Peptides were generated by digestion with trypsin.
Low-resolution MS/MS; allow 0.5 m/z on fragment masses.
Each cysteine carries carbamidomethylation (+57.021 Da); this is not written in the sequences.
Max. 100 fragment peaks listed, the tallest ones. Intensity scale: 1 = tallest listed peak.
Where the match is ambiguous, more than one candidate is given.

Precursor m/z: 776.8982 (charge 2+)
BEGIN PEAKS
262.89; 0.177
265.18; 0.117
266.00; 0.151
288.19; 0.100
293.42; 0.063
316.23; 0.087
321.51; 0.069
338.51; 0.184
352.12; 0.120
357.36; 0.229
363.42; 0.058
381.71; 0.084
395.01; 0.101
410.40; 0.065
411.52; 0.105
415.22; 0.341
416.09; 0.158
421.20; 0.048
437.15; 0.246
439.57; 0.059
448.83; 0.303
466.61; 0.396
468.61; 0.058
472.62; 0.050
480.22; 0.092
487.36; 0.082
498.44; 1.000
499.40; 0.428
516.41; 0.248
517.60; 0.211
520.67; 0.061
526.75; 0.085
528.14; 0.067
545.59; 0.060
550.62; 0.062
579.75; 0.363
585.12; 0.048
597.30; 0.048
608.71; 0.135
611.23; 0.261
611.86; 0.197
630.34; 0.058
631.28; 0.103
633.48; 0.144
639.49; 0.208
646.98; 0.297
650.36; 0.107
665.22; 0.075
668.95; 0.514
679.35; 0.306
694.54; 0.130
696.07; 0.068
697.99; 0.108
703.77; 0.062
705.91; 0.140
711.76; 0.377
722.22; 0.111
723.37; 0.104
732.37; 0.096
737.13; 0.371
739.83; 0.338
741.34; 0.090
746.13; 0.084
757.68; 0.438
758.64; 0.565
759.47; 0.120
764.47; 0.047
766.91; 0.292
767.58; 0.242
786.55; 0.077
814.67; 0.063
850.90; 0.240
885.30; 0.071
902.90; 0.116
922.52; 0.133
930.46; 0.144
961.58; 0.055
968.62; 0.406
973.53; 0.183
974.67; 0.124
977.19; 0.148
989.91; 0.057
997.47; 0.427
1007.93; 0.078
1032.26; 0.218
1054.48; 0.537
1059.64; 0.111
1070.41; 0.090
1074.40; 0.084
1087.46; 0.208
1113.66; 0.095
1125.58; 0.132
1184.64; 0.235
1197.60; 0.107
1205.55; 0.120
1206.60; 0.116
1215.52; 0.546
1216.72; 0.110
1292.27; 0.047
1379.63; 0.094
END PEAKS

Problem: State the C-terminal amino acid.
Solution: Arginine (R)

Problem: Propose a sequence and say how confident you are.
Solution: AAGDIAGM(+15.99)TVALQYR
Certainty: confident
Runners-up: none

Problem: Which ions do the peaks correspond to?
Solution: y2 (338.51) | b5-H2O (410.40) | y3 (466.61) | y9++ (528.14) | y4 (579.75) | y5-NH3 (633.48) | y5 (650.36) | b9-H2O (786.55) | y8 (997.47) | y9 (1054.48) | y10 (1125.58) | b13-H2O (1197.60) | b13 (1215.52)

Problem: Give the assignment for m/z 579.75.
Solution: Identity of m/z 579.75: y4 - the last 4 residues (LQYR), charge 1+.

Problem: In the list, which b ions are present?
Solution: b13.

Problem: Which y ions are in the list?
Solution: y2, y3, y4, y5, y8, y9 and y10.